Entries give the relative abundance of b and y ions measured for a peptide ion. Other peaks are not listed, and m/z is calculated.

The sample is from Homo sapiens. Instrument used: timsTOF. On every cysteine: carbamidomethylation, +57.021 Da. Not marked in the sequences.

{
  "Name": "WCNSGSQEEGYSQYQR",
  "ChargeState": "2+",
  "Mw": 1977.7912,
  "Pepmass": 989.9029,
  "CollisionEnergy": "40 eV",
  "mass": [347.117, 461.160, 466.241, 548.192, 681.331, 820.304, 901.416, 949.347, 1030.459, 1078.389, 1135.411, 1159.501],
  "h": [419, 1000, 335, 568, 458, 522, 406, 381, 219, 200, 290, 361],
  "label": ["b2", "b3", "y3", "b4", "y5", "b7", "y7", "b8", "y8", "b9", "b10", "y9"]
}

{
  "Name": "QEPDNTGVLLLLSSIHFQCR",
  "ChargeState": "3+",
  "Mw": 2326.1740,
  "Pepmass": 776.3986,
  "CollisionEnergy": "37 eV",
  "mass": [258.108, 335.150, 463.208, 474.229, 574.287, 610.277, 630.830, 685.279, 687.372, 743.914, 747.336, 821.958, 860.420, 872.482, 929.504, 947.452, 954.453, 1034.484, 1035.544, 1067.537, 1147.568, 1260.652, 1373.736],
  "h": [524, 278, 492, 944, 508, 929, 825, 397, 698, 722, 571, 516, 627, 580, 976, 476, 413, 1000, 825, 730, 397, 437, 270],
  "label": ["b2", "y2", "y3", "y7(2+)", "y9(2+)", "y4", "y10(2+)", "b6", "y11(2+)", "y12(2+)", "y5", "y14(2+)", "y6", "y15(2+)", "y16(2+)", "y7", "b9", "y8", "y18(2+)", "b10", "y9", "y10", "y11"]
}

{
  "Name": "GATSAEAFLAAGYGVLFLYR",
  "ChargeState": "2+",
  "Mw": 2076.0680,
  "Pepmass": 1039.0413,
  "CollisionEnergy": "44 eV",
  "mass": [338.182, 451.266, 588.262, 598.335, 711.419, 735.331, 810.487, 848.415, 867.509, 919.452, 990.489, 1030.572, 1047.510, 1087.594, 1158.631, 1229.668, 1342.752],
  "h": [223, 554, 1000, 439, 698, 568, 353, 482, 396, 432, 252, 410, 317, 482, 554, 374, 173],
  "label": ["y2", "y3", "b7", "y4", "y5", "b8", "y6", "b9", "y7", "b10", "b11", "y8", "b12", "y9", "y10", "y11", "y12"]
}

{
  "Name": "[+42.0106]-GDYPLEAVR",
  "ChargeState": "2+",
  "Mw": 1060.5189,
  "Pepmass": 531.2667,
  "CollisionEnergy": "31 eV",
  "mass": [274.187, 345.224, 378.130, 474.267, 587.351, 684.404, 847.467, 962.494],
  "h": [318, 295, 125, 396, 473, 1000, 211, 125],
  "label": ["y2", "y3", "b3", "y4", "y5", "y6", "y7", "y8"]
}

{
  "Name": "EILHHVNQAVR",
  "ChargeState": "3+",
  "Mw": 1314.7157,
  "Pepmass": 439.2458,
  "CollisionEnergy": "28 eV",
  "mass": [274.187, 343.701, 345.224, 412.230, 422.227, 473.283, 480.760, 486.257, 493.277, 537.302, 571.309, 587.326, 630.336, 686.394, 729.404, 823.453, 843.447, 960.512, 1073.596],
  "h": [354, 221, 657, 702, 434, 615, 665, 230, 270, 751, 171, 998, 167, 1000, 124, 589, 127, 117, 68],
  "label": ["y2", "y6(2+)", "y3", "y7(2+)", "b7(2+)", "y4", "y8(2+)", "b8(2+)", "b4", "y9(2+)", "b10(2+)", "y5", "b5", "y6", "b6", "y7", "b7", "y8", "y9"]
}

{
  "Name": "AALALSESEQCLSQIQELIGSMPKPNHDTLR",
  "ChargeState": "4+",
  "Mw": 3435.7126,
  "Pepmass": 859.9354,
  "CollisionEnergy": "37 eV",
  "mass": [256.166, 327.203, 389.251, 440.287, 490.767, 504.278, 527.319, 539.294, 604.814, 648.330, 656.361, 676.841, 733.383, 743.393, 789.925, 852.432, 854.446, 872.436, 918.475, 975.017, 1000.495, 1039.047, 1077.580, 1082.563, 1139.105, 1160.525, 1219.120, 1273.609, 1283.149, 1347.671, 1360.641],
  "h": [262, 371, 243, 159, 371, 305, 383, 530, 324, 402, 399, 953, 1000, 171, 252, 203, 324, 483, 442, 103, 399, 305, 118, 255, 115, 131, 318, 84, 174, 134, 246],
  "label": ["b3", "b4", "y3", "b5", "y8(2+)", "y4", "b6", "y9(2+)", "y10(2+)", "y11(2+)", "b7", "y12(2+)", "y13(2+)", "b8", "y14(2+)", "y7", "y15(2+)", "b9", "y16(2+)", "y17(2+)", "b10", "y18(2+)", "y9", "y19(2+)", "y20(2+)", "b11", "y21(2+)", "b12", "y22(2+)", "y23(2+)", "b13"]
}

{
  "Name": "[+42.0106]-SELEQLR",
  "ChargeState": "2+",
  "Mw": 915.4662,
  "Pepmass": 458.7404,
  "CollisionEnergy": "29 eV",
  "mass": [259.092, 288.203, 372.177, 416.262, 501.219, 545.304, 658.388, 787.431],
  "h": [112, 188, 162, 487, 89, 837, 1000, 162],
  "label": ["b2", "y2", "b3", "y3", "b4", "y4", "y5", "y6"]
}

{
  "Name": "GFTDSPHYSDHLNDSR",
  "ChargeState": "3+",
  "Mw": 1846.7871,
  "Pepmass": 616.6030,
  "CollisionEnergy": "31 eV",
  "mass": [262.151, 428.699, 491.221, 508.204, 604.305, 622.276, 622.752, 670.803, 714.319, 771.832, 822.356, 1106.486, 1243.545, 1244.497],
  "h": [390, 937, 566, 358, 377, 893, 723, 761, 447, 805, 1000, 239, 340, 352],
  "label": ["y2", "y7(2+)", "y4", "b5", "y5", "y10(2+)", "b11(2+)", "y11(2+)", "y12(2+)", "y13(2+)", "y14(2+)", "y9", "y10", "b11"]
}

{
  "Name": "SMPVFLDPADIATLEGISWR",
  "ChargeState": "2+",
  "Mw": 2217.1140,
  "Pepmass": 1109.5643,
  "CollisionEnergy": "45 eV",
  "mass": [361.198, 415.201, 448.230, 562.269, 618.336, 675.353, 747.378, 790.380, 887.433, 961.510, 1032.547, 1186.581, 1428.748, 1543.775, 1600.793, 1656.859],
  "h": [390, 476, 533, 400, 848, 743, 714, 1000, 352, 352, 486, 533, 400, 438, 571, 352],
  "label": ["y2", "b4", "y3", "b5", "y5", "b6", "y6", "b7", "b8", "y8", "y9", "b11", "y13", "y14", "b15", "y15"]
}

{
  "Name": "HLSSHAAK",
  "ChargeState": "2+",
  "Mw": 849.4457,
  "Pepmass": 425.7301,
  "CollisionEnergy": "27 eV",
  "mass": [338.182, 425.214, 426.246, 513.278, 600.310, 704.347, 713.394],
  "h": [742, 1000, 723, 755, 703, 335, 632],
  "label": ["b3", "b4", "y4", "y5", "y6", "b7", "y7"]
}

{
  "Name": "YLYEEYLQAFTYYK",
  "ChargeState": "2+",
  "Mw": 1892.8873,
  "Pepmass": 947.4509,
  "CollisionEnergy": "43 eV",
  "mass": [277.155, 310.176, 440.218, 473.239, 569.261, 574.287, 698.303, 721.356, 792.393, 861.367, 920.451, 974.451, 1033.535, 1102.509, 1173.546, 1196.599, 1320.615, 1325.641, 1454.684, 1617.747],
  "h": [390, 832, 406, 398, 402, 522, 823, 442, 771, 546, 795, 394, 1000, 422, 377, 454, 157, 233, 418, 125],
  "label": ["b2", "y2", "b3", "y3", "b4", "y4", "b5", "y5", "y6", "b6", "y7", "b7", "y8", "b8", "b9", "y9", "b10", "y10", "y11", "y12"]
}

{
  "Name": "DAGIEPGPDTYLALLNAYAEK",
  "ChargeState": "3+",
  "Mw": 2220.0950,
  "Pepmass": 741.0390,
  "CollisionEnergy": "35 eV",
  "mass": [244.093, 276.155, 347.193, 357.177, 461.256, 486.219, 510.256, 553.316, 581.293, 583.272, 640.294, 695.336, 791.412, 808.420, 852.373, 868.449, 921.504, 932.970, 953.421, 992.541, 1105.625, 1116.484, 1229.568, 1300.606, 1484.763],
  "h": [771, 305, 168, 302, 263, 477, 382, 706, 374, 401, 191, 698, 462, 1000, 416, 286, 439, 412, 111, 618, 344, 630, 370, 214, 198],
  "label": ["b3", "y2", "y3", "b4", "y8(2+)", "b5", "y4", "y10(2+)", "y5", "b6", "b7", "y6", "y14(2+)", "y7", "b9", "y16(2+)", "y8", "y17(2+)", "b10", "y9", "y10", "b11", "b12", "b13", "y13"]
}

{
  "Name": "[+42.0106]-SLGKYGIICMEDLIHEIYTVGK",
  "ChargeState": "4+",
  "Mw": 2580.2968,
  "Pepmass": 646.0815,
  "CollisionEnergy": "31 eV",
  "mass": [404.250, 473.753, 530.295, 644.351, 708.872, 761.419, 774.392, 809.440, 854.408, 910.950, 946.499, 967.492, 1059.583],
  "h": [813, 515, 933, 933, 672, 687, 1000, 552, 358, 903, 433, 403, 276],
  "label": ["y4", "y8(2+)", "y9(2+)", "y11(2+)", "y12(2+)", "b7", "y13(2+)", "y7", "y14(2+)", "y15(2+)", "y8", "y16(2+)", "y9"]
}